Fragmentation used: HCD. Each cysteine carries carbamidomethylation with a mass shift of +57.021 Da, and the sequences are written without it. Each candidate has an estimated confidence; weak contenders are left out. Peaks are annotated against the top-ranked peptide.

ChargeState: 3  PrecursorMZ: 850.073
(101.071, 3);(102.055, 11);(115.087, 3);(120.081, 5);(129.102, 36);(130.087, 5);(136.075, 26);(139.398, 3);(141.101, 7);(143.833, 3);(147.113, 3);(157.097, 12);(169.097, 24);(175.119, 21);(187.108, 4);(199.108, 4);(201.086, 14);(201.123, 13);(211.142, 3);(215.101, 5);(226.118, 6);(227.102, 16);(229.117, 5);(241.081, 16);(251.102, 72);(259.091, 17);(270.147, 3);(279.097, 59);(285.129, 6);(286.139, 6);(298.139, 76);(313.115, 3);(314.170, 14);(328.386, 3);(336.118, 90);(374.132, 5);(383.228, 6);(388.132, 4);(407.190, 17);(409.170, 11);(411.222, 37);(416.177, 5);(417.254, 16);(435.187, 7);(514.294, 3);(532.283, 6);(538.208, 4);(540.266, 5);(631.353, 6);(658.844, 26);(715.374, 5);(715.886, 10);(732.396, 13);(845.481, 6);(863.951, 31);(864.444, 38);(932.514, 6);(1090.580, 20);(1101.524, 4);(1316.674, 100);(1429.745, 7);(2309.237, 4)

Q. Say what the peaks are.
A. 102.055 [imm(E)]; 129.102 [int(GV-CO)]; 136.075 [imm(Y)]; 141.101 [int(PA-CO)]; 157.097 [int(GV)]; 169.097 [int(PA)]; 175.119 [y1]; 187.108 [int(VD-CO)]; 199.108 [int(EP-CO)]; 201.086 [int(AE)]; 201.123 [int(SL)]; 211.142 [int(LP)]; 215.101 [int(VD)]; 227.102 [int(EP)]; 229.117 [int(VE)]; 241.081 [int(EE-H2O)]; 251.102 [a2]; 259.091 [int(EE)]; 279.097 [b2]; 286.139 [int(GVE)]; 298.139 [int(EPA)]; 314.170 [int(AEL)]; 336.118 [b3]; 388.132 [int(EEE)]; 407.190 [a4]; 411.222 [int(PAEL)]; 417.254 [y3]; 435.187 [b4]; 532.283 [y4]; 631.353 [y5]; 658.844 [y12++]; 732.396 [y6]; 845.481 [y7]; 863.951 [y16++]; 932.514 [y8]; 1090.580 [y10]; 1316.674 [y12]; 1429.745 [y13]

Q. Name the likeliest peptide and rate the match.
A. {"DYGVEEEPAELPEGTSLTVDNKR": 0.99}

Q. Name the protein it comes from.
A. Transcriptional activator protein Pur-alpha (PURA, Q00577), residues 208 to 230.

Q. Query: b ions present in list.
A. b2, b3 and b4.